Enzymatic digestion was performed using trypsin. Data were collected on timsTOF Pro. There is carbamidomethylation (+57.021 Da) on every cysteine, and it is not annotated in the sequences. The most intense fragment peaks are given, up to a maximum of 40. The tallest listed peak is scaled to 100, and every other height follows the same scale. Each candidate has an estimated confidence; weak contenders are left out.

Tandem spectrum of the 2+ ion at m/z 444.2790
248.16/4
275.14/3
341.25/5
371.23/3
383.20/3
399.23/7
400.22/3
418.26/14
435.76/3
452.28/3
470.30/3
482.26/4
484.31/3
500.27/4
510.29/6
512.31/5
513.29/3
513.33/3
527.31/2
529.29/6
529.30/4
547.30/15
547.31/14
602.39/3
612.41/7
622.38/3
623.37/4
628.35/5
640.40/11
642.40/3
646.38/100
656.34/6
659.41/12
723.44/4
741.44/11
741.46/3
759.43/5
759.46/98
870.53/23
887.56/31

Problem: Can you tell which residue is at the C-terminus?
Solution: K, lysine.

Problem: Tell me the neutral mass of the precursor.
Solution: The value is 886.543 Da, the product of (m/z − 1.00728) and 2.

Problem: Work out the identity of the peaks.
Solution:
m/z 418.26: y4
m/z 547.31: y5 +E
m/z 646.38: y6 +V
m/z 759.46: y7 +L
m/z 341.25: b3 +KLV
m/z 470.30: b4 +E
m/z 527.31: b5 +G
m/z 640.40: b6 +L
m/z 741.46: b7 +T
m/z 371.23: b7++
m/z 529.30: y5-H2O
m/z 452.28: b4-H2O
m/z 510.29: b5-NH3
m/z 622.38: b6-H2O
m/z 623.37: b6-NH3
m/z 723.44: b7-H2O
m/z 612.41: a6
m/z 887.56: parent

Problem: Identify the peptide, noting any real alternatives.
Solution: KLVEGLTK, probability 99%

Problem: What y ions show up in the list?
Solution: y4, y5, y6 and y7.

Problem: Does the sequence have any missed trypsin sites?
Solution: 1 left uncut: after K1.

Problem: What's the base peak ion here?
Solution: Assignment for m/z 646.38: y6, i.e. the last 6 residues (VEGLTK), charge 1+.